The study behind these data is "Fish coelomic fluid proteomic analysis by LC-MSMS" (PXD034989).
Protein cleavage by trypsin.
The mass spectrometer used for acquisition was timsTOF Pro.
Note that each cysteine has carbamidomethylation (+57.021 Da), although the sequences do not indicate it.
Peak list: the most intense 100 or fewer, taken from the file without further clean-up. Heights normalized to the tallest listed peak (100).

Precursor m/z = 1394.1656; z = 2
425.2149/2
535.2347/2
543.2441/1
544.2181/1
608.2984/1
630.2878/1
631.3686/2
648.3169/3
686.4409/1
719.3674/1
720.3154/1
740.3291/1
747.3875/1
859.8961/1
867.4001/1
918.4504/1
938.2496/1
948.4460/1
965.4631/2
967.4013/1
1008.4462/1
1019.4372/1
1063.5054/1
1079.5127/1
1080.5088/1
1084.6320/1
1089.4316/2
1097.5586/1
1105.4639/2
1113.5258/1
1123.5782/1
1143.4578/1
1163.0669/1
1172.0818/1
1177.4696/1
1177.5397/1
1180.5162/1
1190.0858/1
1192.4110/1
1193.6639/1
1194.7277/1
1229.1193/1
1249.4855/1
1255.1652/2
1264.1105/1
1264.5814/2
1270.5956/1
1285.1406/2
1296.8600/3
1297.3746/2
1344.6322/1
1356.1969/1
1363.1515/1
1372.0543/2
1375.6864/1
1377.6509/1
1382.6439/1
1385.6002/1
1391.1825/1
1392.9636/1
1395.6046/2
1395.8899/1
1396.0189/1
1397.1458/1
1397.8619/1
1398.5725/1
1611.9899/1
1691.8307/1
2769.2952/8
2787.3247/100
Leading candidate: DFFGTGQLVNPSFLSLGGCAAIGEDSK (prob. 0.60); alternatively anything else (prob. 0.40)
Observed mass: 2786.317 Da
Peak assignments:
2787.3247	parent
648.3169	y6
965.4631	b9
1264.5814	y13
535.2347	y5
1080.5088	b10 M+1
1079.5127	b10
1377.6509	y14
1177.5397	y12
948.4460	b9-NH3